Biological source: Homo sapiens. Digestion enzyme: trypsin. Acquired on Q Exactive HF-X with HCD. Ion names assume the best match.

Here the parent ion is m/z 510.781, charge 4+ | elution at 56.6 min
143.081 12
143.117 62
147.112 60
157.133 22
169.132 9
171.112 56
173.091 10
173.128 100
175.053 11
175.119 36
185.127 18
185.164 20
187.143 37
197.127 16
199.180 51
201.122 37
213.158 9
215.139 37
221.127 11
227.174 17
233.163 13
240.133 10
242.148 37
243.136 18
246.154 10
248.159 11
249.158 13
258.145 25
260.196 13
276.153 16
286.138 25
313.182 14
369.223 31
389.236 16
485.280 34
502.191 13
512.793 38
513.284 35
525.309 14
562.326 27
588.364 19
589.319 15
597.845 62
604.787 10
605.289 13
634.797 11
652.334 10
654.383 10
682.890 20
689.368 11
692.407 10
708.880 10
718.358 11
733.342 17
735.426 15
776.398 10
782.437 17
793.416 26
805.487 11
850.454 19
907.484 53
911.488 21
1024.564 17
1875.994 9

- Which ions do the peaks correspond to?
  y1 +K	147.112
y2 +L	260.196
y4 +HQ	525.309
y6 +EK	782.437
y7 +E	911.488
y8 +L	1024.564
y8++	512.793
y9++ +V	562.326
y10++ +A	597.845
y11++ +L	654.383
y12++ +G	682.890
b2 +IQ	242.148
b3 +A	313.182
b7	733.342
y10-NH3++	589.319
b17-H2O	1875.994

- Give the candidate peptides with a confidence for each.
  1) IQAAEYGLAVLEEKHQLK (0.99)

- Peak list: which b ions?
  b2, b3 and b7.

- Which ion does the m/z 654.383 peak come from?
  m/z 654.383 is identified as y11++, representing the last 11 residues (LAVLEEKHQLK), charge 2+.

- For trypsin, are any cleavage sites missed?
  Yes: after K14 (1 in all).

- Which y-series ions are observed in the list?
  y1, y2, y4, y6, y7, y8, y9, y10, y11 and y12.